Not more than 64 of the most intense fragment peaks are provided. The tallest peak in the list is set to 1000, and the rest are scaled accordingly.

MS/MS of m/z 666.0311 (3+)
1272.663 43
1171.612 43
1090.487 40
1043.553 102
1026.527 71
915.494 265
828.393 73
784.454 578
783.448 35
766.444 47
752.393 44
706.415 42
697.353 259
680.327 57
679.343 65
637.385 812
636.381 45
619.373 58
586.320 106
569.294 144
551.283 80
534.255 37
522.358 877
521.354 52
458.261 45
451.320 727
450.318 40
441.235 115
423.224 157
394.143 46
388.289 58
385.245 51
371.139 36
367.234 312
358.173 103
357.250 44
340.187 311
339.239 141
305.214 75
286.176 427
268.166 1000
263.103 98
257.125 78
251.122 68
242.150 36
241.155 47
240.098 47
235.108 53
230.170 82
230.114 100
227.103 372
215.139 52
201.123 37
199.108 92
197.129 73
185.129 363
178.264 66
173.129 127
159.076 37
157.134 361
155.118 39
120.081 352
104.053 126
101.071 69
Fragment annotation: 101.071 imm Q; 104.053 imm M; 120.081 imm F; 157.134 a2; 173.129 internal TV-28; 185.129 b2; 197.129 internal VP; 199.108 internal PE-28; 201.123 internal TV; 215.139 internal LT; 227.103 internal PE; 230.114 internal TQ; 235.108 internal FD-28; 257.125 internal QQ; 263.103 internal FD; 268.166 b3-18; 286.176 b3; 305.214 intact tag; 340.187 internal PEL; 357.250 a4; 358.173 internal TQQ; 367.234 b4-18; 385.245 b4; 394.143 internal MFD; 441.235 internal PELT; 451.320 y1; 522.358 y2; 569.294 internal PELTQ; 619.373 y3-18; 637.385 y3; 697.353 internal PELTQQ; 706.415 b7-18; 766.444 y4-18; 784.454 y4; 915.494 y5; 1026.527 y6-17; 1043.553 y6; 1171.612 y7; 1272.663 y8
Possible identities: {"ALTVPELTQQMFDAK(+304.21)": "firm"}
PTMs: a TMTpro tag on K15
Calculated mass: 1995.0672 Da
Precursor error: +2.2 ppm
Backbone bonds with an ion: 11 of 14
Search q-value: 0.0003
Neutral mass: 1995.071 Da
Order not shown by the fragments: A1-L2, P5-L7

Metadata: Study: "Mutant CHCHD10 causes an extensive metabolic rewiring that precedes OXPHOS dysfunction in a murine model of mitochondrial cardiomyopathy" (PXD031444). The sample is from Mus musculus. Sample details: material: heart. Protease for the digest: trypsin. These are HCD spectra acquired on Orbitrap Fusion Lumos.